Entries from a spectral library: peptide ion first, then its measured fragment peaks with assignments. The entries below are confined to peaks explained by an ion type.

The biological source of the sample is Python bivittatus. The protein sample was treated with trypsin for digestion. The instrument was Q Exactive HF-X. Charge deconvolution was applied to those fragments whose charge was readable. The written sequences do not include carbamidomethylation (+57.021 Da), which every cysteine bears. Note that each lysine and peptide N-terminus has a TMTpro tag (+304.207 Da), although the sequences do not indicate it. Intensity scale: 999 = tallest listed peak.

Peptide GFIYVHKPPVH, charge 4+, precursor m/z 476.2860
110.07 999 imm(H)
120.08 198 imm(F)
136.08 624 imm(Y)
156.08 652 y1
167.12 23 internal-PP-CO
195.11 61 internal-PP
237.13 32 y2-H2O
255.15 53 y2
294.18 174 internal-PPV
305.21 401 tag ion
352.20 141 y3
362.24 252 b1
400.20 25 internal-YVH
431.24 34 y4-H2O
449.25 703 y4
481.31 195 a2
509.30 718 b2
530.36 26 internal-KP
570.37 157 internal-HK
594.39 102 a3
622.39 599 b3
669.44 75 internal-VHK
726.48 56 internal-KPPV
757.46 59 a4
785.45 439 b4
832.50 45 internal-YVHK
856.52 35 a5
881.55 73 y5
884.52 217 b5
1425.89 29 a7
1453.88 121 b7
How sure: confident, 99%